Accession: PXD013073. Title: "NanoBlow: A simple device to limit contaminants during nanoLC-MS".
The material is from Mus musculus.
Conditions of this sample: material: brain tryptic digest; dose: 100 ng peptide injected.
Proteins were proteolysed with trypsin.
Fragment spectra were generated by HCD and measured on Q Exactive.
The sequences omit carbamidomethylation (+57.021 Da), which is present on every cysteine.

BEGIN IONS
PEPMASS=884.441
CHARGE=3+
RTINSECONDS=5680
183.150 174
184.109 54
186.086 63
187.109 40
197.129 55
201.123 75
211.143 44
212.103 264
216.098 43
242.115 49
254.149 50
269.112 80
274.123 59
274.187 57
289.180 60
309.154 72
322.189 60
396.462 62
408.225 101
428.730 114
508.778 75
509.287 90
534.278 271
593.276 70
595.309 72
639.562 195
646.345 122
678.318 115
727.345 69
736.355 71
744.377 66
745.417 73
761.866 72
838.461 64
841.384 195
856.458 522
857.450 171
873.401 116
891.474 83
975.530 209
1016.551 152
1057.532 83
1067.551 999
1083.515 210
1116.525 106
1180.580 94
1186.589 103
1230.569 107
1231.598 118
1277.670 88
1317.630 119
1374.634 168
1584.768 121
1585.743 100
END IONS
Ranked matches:
#1 DSHPLQYLEFSGPIPNPEELNVR (confidence 90%)
Intensity explained: 58%
Backbone bonds with an ion: 10 of 22
Taxon: Mus musculus
Order not fixed by the main ion series: D1-Q6, L8-E9, P15-N16, P17-N21, V22-R23
Peak identities: 1067.55 y9; 856.46 y7; 534.28 y9++; 212.10 int. PN; 1083.52 b9; 841.38 b7; 183.15 int. PL-CO; 1374.63 b12; 1584.77 b14; 1317.63 b11; 678.32 b6; 428.73 y7++; 1230.57 b10; 1180.58 b21-H2O++; 1277.67 y11; 309.15 int. PNP; 736.36 b13++; 727.35 b13-H2O++; 274.19 y2; 184.11 int. PN-CO; 242.12 int. SGP; 211.14 int. PL